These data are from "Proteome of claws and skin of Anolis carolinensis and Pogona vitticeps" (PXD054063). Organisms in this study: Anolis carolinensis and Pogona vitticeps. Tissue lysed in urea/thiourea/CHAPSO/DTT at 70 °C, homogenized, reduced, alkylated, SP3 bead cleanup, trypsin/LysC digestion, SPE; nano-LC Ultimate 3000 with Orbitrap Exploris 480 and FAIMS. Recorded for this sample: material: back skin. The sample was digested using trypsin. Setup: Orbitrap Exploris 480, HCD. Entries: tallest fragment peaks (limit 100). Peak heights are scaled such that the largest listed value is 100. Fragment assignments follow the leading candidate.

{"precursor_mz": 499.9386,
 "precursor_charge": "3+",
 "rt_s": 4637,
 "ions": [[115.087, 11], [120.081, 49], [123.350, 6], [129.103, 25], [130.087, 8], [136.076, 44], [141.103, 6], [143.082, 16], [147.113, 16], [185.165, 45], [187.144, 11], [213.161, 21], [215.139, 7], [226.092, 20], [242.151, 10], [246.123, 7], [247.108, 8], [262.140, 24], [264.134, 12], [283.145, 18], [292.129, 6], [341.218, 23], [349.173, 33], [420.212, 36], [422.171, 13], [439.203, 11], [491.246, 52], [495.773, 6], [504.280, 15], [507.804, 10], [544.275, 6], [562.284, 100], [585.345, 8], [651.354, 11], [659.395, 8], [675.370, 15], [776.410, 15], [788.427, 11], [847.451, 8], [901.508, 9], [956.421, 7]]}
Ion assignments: 147.113 [y1], 262.140 [y2], 349.173 [y3], 420.212 [y4], 491.246 [y5], 246.123 [y5^2], 562.284 [y6], 675.370 [y7], 776.410 [y8], 847.451 [y9], 213.161 [b2], 341.218 [b3], 504.280 [b4], 651.354 [b5], 129.103 [y1-18], 130.087 [y1-17], 544.275 [y6-18], 185.165 [a2], 115.087 [int AA-28], 143.082 [int AA], 187.144 [int TI-28], 215.139 [int TI], 242.151 [int IQ], 264.134 [int QY-28], 292.129 [int QY], 120.081 [F immonium], 136.076 [Y immonium]
Leading candidate: VIQYFATIAAASDK (confidence 99%)
Chemical formula: C69H108N16O21
Precursor mass error: +4.3 ppm
Residues whose order the peaks leave open: V1-I2